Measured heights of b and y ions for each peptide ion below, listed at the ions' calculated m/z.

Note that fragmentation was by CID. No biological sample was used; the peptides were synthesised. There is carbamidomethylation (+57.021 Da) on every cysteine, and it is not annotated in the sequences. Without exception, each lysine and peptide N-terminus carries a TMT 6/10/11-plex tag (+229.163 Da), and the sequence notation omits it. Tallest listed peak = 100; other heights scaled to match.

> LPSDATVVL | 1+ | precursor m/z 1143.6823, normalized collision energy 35
343.25,6 b1;
527.34,3 b3;
642.37,61 b4;
713.40,13 b5;
801.44,11 y8;
814.45,38 b6;
913.52,85 b7;
1012.59,100 b8

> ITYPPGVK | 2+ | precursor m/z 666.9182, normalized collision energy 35
315.21,8 y4++;
343.25,15 b1;
363.74,4 y5++;
376.28,10 y1;
444.30,20 b2;
445.27,2 y6++;
475.34,2 y2;
532.37,8 y3;
607.37,52 b3;
629.42,15 y4;
704.42,3 b4;
726.47,100 y5;
858.49,2 b6;
889.53,15 y6;
957.56,6 b7;
990.58,25 y7

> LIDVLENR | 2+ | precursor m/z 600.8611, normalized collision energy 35
175.12,2 y1;
289.16,44 y2;
315.68,6 y5++;
343.25,14 b1;
418.20,2 y3;
456.34,11 b2;
531.29,3 y4;
571.37,100 b3;
630.36,90 y5;
670.43,17 b4;
745.38,12 y6;
783.52,22 b5;
858.47,20 y7;
912.56,64 b6;
1026.60,10 b7

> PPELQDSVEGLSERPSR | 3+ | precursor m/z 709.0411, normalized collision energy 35
258.16,16 y4++;
359.20,13 y3;
451.25,45 y8++;
515.30,6 y4;
553.32,23 b3;
565.30,6 y10++;
608.82,100 y11++;
644.35,3 y5;
666.40,26 b4;
730.36,3 y13++;
786.90,16 y14++;
794.46,10 b5;
844.46,3 y7;
851.42,3 y15++;
883.96,13 b14++;
899.95,13 y16++;
901.48,6 y8;
909.49,45 b6;
932.49,6 b15++;
976.00,26 b16++;
996.52,6 b7;
1095.59,6 b8;
1216.63,6 y11;
1224.63,13 b9;
1610.81,6 b13

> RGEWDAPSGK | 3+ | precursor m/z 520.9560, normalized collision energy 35
286.67,4 b3++;
309.19,13 y4++;
344.71,1 y5++;
376.28,4 y1;
379.71,2 b4++;
433.30,9 y2;
437.22,100 b5++;
472.74,33 b6++;
564.79,3 b8++;
593.30,2 b9++;
617.38,22 y4;
688.42,38 y5;
873.44,3 b5;
944.48,5 b6

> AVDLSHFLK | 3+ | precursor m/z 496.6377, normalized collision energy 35
376.28,43 y1;
387.25,43 y4++;
400.28,2 b2;
426.74,100 b6++;
430.76,6 y5++;
487.31,36 y6++;
489.36,77 y2;
500.28,51 b7++;
515.30,58 b3;
556.82,11 b8++;
628.39,14 b4;
636.43,85 y3;
715.42,57 b5;
773.49,2 y4;
852.48,5 b6

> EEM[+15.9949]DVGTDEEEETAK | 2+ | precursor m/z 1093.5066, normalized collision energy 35
359.21,11 b1;
376.28,19 y1;
447.31,14 y2;
488.26,22 b2;
548.36,25 y3;
635.29,3 b3;
677.40,21 y4;
718.85,1 y11++;
750.32,66 b4;
806.45,26 y5;
849.39,21 b5;
849.88,7 y13++;
906.41,15 b6;
935.49,23 y6;
1007.46,10 b7;
1064.53,100 y7;
1122.48,42 b8;
1179.56,17 y8;
1251.52,12 b9;
1280.61,11 y9;
1337.63,58 y10;
1380.57,12 b10;
1436.70,97 y11;
1509.61,12 b11;
1551.72,12 y12;
1638.65,11 b12;
1698.76,6 y13;
1739.70,4 b13;
1810.74,7 b14;
1827.80,5 y14

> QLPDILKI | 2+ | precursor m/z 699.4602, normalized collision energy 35
358.23,63 b1;
471.31,60 b2;
489.36,18 y2;
520.85,1 y7++;
568.37,3 b3;
602.44,16 y3;
633.91,64 b7++;
683.39,50 b4;
715.53,49 y4;
796.48,16 b5;
830.55,5 y5;
909.56,12 b6;
927.61,100 y6;
1040.69,28 y7